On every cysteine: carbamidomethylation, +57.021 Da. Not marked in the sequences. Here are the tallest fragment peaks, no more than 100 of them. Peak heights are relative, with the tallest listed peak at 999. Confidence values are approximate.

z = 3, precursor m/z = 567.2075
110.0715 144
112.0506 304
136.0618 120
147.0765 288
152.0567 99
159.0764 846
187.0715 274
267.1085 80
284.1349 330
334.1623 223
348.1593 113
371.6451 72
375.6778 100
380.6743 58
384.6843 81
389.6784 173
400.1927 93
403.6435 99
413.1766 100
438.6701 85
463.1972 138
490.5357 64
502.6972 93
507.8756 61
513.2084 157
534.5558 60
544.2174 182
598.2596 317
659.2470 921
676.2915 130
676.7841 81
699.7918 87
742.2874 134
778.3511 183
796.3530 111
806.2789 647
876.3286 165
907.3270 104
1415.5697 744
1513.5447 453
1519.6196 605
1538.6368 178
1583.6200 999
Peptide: DAGRES[+79.9663]PTM[+15.9949]DMEHQ - high, 98%
Elemental formula: C62H99N20O30PS2; Calculated monoisotopic mass: 1698.6015 Da; Precursor mass error: -0.5 ppm; Explained intensity: 61%; Cleavage: one end was not made by the enzyme
Fragment ions: 110.0715 immonium H; 147.0765 y1; 159.0764 a2; 187.0715 b2; 267.1085 y2-NH3; 284.1349 y2; 348.1593 b7-H3PO4^2; 371.6451 y6-CH4SO^2; 400.1927 b4; 403.6435 y6^2; 413.1766 y3; 438.6701 b8-H2O^2; 502.6972 y8^2; 544.2174 y4; 598.2596 b6-H3PO4; 659.2470 y5; 796.3530 b8-H3PO4; 806.2789 y6; 876.3286 b8-H2O; 907.3270 y7; 1415.5697 y12-H3PO4; 1513.5447 y12

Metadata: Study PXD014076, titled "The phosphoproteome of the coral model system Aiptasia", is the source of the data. Species: Exaiptasia diaphana. Sample details: material: whole anemones; extract: TiO2 phosphopeptide enrichment after high pH fractionation. Enzyme used for proteolysis: trypsin. Multiply charged fragments may be listed at their singly charged m/z, since the data were charge-deconvoluted.